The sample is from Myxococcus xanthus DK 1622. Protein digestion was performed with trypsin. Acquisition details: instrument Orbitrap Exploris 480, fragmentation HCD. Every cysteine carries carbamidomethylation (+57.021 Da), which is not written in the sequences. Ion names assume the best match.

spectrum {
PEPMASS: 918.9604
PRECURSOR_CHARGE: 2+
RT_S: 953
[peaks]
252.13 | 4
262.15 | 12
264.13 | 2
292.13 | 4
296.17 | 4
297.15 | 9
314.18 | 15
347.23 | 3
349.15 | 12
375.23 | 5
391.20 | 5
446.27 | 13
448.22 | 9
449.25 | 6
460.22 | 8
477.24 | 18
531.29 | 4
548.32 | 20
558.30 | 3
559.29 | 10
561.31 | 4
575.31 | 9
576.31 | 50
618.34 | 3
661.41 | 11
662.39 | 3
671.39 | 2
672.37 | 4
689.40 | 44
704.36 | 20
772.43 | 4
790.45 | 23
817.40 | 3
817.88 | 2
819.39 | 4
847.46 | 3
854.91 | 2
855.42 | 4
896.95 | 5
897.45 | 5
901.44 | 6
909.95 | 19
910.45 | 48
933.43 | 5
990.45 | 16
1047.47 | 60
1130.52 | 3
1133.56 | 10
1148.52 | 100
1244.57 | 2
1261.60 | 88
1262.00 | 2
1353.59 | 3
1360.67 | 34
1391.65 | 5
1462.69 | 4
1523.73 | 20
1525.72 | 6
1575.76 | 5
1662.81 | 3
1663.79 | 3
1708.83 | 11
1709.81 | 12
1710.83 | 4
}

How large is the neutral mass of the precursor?
1835.906 Da, the result of (m/z minus 1.00728) times 2.

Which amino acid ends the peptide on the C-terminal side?
R = arginine.

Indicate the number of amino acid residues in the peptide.
Its length is 17 residues.

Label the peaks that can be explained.
| m/z | ion |
|---|---|
| 262.15 | y2 +SR |
| 375.23 | y3 +I |
| 446.27 | y4 +A |
| 575.31 | y5 +E |
| 704.36 | y6 +E |
| 819.39 | y7 +D |
| 933.43 | y8 +N |
| 990.45 | y9 +G |
| 1047.47 | y10 +G |
| 1148.52 | y11 +T |
| 1261.60 | y12 +I |
| 1360.67 | y13 +V |
| 1523.73 | y14 +Y |
| 1708.83 | y16 +GQ |
| 854.91 | y16++ |
| 314.18 | b3 +KGQ |
| 477.24 | b4 +Y |
| 576.31 | b5 +V |
| 689.40 | b6 +I |
| 790.45 | b7 +T |
| 847.46 | b8 +G |
| 1133.56 | b11 +GND |
| 1391.65 | b13 +EE |
| 1462.69 | b14 +A |
| 1575.76 | b15 +I |
| 1662.81 | b16 +S |
| 1130.52 | y11-H2O |
| 1244.57 | y12-NH3 |
| 817.40 | y15-H2O++ |
| 817.88 | y15-NH3++ |
| 296.17 | b3-H2O |
| 297.15 | b3-NH3 |
| 460.22 | b4-NH3 |
| 558.30 | b5-H2O |
| 559.29 | b5-NH3 |
| 671.39 | b6-H2O |
| 672.37 | b6-NH3 |
| 772.43 | b7-H2O |
| 449.25 | a4 |
| 548.32 | a5 |
| 661.41 | a6 |
| 909.95 | prec-H2O++ |
| 910.45 | prec-NH3++ |
| 264.13 | int(QY-CO) |
| 292.13 | int(QY) |
| 349.15 | int(GQY) |
| 391.20 | int(QYV) |
| 448.22 | int(GQYV) |
| 855.42 | y16++ iso1 |

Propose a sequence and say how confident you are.
1. KGQYVITGGNDEEAISR 99%

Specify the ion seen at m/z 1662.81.
The annotation at m/z 1662.81 is b16, which stands for the first 16 residues (KGQYVITGGNDEEAIS), charge 1+.

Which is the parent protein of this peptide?
Fumarate hydratase class I (fumB, Q1D7K8), residues 139 to 155.

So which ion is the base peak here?
The signal at m/z 1148.52 is annotated y11: the last 11 residues (TGGNDEEAISR), charge 1+.